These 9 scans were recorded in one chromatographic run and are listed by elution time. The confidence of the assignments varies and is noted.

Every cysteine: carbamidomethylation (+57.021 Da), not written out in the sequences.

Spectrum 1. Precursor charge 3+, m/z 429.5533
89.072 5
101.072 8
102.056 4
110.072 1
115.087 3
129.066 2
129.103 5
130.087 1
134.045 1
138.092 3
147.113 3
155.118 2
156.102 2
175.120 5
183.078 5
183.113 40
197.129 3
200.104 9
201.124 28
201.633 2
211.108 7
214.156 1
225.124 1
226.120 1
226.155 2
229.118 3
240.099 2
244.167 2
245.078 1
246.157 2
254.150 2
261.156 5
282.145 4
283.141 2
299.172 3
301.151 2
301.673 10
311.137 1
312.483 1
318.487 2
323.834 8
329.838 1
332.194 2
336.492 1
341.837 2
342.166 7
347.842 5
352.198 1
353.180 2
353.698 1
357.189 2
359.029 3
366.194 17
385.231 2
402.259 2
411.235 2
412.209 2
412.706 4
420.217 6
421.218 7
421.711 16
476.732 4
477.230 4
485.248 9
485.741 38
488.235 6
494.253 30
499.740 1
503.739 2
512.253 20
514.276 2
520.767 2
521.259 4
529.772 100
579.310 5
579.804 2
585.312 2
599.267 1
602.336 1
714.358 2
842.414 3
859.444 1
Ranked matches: no peptide assigned
Measured neutral mass: 1285.638 Da

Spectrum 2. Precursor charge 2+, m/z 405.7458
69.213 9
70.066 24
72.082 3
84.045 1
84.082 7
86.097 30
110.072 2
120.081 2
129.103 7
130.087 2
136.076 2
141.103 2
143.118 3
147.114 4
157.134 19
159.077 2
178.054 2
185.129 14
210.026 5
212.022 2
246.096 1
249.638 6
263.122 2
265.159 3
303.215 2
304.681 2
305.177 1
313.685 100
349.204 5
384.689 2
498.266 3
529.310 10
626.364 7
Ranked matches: no peptide assigned
Measured neutral mass: 809.477 Da

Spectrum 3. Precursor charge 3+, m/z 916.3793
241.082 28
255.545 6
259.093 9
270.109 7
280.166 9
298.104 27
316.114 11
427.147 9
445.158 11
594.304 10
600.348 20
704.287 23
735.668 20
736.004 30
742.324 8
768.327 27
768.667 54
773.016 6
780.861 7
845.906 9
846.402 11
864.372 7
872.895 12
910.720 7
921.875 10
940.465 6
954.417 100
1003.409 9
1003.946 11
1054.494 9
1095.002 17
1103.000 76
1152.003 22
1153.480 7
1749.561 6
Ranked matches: not identified
Measured neutral mass: 2746.116 Da

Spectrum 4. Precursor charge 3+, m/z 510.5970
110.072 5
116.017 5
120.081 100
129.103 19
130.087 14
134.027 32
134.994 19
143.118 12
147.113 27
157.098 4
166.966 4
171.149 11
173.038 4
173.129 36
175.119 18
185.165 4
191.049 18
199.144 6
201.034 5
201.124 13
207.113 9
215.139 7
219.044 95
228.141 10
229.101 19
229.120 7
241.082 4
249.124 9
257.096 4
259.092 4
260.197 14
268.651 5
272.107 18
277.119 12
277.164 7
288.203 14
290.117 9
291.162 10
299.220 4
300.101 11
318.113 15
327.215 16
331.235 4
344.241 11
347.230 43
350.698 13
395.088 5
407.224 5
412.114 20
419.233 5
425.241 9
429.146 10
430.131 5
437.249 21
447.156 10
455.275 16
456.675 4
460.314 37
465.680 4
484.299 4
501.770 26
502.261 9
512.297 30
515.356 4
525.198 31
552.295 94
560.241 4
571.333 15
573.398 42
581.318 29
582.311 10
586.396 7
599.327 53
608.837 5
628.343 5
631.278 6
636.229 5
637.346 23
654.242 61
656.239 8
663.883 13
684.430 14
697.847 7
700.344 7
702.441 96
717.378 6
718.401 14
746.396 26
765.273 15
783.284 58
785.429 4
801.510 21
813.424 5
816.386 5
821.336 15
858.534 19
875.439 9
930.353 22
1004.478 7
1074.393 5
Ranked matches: no confident match
Measured neutral mass: 1528.769 Da

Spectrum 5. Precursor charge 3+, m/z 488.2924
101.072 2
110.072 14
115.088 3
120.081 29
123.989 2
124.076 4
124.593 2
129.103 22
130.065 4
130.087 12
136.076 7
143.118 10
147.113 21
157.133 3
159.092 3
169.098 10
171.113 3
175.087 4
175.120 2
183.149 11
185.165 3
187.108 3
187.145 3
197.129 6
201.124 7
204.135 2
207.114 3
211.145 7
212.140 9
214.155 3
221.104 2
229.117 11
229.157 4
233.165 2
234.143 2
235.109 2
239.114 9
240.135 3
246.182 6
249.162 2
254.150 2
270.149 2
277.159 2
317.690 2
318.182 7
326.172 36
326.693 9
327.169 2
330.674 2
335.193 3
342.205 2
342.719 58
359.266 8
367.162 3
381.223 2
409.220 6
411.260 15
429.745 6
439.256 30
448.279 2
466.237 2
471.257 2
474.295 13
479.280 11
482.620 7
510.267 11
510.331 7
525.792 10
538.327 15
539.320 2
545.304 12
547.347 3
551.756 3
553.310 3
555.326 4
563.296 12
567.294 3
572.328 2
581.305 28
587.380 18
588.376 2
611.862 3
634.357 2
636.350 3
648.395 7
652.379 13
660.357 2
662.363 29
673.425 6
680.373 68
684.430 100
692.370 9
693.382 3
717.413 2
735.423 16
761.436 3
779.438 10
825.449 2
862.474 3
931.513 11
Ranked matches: no confident match
Measured neutral mass: 1461.855 Da

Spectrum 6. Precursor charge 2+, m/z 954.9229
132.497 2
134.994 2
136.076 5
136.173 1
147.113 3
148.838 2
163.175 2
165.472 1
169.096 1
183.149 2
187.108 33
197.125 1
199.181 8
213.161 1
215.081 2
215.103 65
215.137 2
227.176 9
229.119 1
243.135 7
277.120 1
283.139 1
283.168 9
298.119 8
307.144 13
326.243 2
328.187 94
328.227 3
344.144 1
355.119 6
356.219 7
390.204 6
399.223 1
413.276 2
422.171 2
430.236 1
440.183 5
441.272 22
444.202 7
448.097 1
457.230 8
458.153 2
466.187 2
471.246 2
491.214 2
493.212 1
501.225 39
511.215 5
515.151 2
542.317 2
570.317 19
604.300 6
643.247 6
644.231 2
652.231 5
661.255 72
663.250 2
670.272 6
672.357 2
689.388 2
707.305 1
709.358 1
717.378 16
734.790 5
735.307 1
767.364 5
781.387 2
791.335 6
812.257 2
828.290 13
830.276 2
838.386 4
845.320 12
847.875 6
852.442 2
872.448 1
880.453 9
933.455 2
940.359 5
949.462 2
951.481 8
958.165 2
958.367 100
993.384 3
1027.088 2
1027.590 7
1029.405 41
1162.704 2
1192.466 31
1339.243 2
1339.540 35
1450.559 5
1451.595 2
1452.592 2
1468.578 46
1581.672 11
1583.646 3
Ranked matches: unidentified
Measured neutral mass: 1907.831 Da

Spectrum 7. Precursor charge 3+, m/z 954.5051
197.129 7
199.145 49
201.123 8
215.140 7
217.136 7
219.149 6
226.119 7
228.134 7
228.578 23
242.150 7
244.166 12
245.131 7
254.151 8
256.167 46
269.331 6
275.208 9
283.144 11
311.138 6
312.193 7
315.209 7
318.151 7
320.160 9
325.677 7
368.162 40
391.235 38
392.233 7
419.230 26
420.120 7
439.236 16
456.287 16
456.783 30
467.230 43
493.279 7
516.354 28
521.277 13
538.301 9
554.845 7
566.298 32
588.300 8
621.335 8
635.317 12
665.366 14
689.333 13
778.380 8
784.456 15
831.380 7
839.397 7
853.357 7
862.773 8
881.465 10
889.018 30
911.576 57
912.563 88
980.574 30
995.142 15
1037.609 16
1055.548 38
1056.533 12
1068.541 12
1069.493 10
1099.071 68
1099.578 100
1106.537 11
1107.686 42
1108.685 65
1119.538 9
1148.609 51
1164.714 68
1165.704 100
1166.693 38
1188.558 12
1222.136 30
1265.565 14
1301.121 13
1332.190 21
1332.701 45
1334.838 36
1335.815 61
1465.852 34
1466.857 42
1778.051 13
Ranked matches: unidentified
Measured neutral mass: 2860.493 Da

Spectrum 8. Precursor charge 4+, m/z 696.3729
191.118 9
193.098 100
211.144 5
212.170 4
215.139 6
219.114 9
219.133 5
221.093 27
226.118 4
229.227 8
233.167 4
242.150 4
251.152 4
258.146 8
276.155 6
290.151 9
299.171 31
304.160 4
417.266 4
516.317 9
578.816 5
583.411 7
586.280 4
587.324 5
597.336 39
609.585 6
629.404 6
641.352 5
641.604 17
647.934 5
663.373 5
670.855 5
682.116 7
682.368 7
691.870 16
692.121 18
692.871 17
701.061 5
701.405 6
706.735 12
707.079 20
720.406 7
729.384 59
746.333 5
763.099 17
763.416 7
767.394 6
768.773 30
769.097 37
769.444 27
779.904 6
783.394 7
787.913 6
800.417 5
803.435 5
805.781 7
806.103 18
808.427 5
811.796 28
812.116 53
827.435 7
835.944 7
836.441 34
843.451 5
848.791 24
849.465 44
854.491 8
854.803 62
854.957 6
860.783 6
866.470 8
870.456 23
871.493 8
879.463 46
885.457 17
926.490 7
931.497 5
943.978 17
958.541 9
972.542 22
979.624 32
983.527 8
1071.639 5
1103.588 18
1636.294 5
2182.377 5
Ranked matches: not identified
Measured neutral mass: 2781.462 Da

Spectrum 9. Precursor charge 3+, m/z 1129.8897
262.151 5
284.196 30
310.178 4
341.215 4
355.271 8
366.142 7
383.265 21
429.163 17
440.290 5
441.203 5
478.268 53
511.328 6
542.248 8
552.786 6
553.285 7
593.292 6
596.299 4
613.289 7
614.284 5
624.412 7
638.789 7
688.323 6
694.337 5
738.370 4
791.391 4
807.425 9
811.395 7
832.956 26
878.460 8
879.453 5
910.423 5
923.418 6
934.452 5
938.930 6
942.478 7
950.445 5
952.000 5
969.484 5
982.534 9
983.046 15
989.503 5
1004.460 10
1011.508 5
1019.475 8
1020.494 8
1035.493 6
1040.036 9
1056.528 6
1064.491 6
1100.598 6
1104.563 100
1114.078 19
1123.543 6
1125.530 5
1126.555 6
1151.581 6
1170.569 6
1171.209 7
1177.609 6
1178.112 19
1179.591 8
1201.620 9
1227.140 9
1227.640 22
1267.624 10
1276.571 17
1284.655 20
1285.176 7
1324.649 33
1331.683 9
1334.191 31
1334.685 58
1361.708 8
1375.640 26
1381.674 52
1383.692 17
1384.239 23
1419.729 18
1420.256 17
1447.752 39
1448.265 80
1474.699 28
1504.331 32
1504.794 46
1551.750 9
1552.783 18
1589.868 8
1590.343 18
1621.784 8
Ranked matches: unknown
Measured neutral mass: 3386.647 Da
Several fragments fit a peptide of similar m/z: GYSFGHPSSVAGEVVFNTGLGGYPEALTDPAYK, 3+, precursor 1129.89. Ions: 310.178 y2; 478.268 y4; 593.292 y5; 694.337 y6; 807.425 y7; 878.460 y8; 1104.563 y10; 1267.624 y11; 1324.649 y12; 1474.699 b15

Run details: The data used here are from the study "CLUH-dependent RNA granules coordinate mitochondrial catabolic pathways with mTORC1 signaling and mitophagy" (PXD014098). organism=Mus musculus. Proteins extracted in 4% SDS, acetone precipitated, reduced/alkylated, LysC/trypsin digested, SDB-RPS StageTip desalted; Easy nLC 1000 with 50 cm C18 column, 240 min gradient, Q Exactive Plus DDA top10 HCD; MaxQuant LFQ. Sample conditions: material: primary hepatocytes; genotype: liver-specific Cluh knockout. Protease: trypsin. Fragmentation used: HCD.